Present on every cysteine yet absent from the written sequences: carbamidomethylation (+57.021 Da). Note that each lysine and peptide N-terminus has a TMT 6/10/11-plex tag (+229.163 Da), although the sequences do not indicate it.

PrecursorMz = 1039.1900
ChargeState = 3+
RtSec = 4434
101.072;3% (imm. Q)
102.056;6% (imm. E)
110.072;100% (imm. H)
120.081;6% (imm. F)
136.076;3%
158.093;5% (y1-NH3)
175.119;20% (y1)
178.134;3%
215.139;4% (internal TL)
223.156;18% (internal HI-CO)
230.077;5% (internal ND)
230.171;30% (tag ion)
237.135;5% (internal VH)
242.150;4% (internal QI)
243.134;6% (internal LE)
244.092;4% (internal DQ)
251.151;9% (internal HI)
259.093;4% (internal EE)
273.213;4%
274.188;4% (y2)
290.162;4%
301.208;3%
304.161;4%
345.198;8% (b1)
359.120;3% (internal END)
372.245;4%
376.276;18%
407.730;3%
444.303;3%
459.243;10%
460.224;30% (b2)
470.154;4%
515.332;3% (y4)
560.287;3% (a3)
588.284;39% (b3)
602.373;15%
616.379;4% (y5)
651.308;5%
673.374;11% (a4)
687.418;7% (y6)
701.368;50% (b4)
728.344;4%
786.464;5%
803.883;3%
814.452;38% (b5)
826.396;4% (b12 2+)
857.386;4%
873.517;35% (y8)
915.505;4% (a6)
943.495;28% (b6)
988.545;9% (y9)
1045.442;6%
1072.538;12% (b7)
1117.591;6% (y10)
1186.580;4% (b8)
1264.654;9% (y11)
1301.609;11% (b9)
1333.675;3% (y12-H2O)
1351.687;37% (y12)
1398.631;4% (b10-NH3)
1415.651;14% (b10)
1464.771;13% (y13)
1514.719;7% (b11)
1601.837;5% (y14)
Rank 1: DDQILEENDNVHISFEDSVATLQVR (almost certain)
Chemical formula: C130[13C]4H212N35[15N]O49
Calculated mass: 3114.5308 Da
Precursor error: +5.6 ppm
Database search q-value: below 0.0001
Source protein: Titin (Ttn, A2ASS6)
Position in protein: 5972-5996
Taxon: Mus musculus
Observed mass: 3114.548 Da
Stretches of unproven order: S18-V19, L22-Q23

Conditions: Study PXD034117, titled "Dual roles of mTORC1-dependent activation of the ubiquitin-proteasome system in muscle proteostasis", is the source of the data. Sample source (organism): Mus musculus. Recorded for this sample: material: skeletal muscle. The protein sample was treated with trypsin for digestion. Source instrument: Q Exactive HF.